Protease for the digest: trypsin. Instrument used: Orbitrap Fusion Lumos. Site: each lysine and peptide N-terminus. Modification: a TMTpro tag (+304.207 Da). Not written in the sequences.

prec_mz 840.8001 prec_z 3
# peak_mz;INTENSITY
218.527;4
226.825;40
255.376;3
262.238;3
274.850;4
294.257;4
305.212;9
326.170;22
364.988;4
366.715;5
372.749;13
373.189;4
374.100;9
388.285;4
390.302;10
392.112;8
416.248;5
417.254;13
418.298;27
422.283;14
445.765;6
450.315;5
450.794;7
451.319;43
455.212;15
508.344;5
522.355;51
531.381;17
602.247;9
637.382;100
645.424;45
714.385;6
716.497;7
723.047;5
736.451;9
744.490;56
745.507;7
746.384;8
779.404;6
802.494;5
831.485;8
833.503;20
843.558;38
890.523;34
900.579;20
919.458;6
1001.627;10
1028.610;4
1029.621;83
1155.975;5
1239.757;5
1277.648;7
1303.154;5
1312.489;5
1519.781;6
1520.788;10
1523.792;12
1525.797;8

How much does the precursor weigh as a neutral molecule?
First m/z − 1.00728, then × 3: 2519.378 Da.

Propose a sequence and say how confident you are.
{"IINVVGEPIDEM[Oxidation]GPVN[Deamidated]AK": "98%"}

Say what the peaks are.
whole tag (305.21) | int PID (326.17) | int DEM[Oxidation]-H2O (374.10) | a1+ (390.30) | int DEM[Oxidation] (392.11) | y5++ (417.25) | b1+ (418.30) | y6++ (445.77) | y1+ (451.32) | int EPID (455.21) | y2+ (522.36) | b2+ (531.38) | int PIDEM[Oxidation] (602.25) | y3+ (637.38) | b3+ (645.42) | y11-CH4SO++ (714.39) | a4+ (716.50) | y4+ (736.45) | b4+ (744.49) | y11++ (746.38) | y5+ (833.50) | b5+ (843.56) | y6+ (890.52) | b6+ (900.58) | a7+ (1001.63) | b7+ (1029.62) | b9+ (1239.76)

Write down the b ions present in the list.
b1, b2, b3, b4, b5, b6, b7 and b9.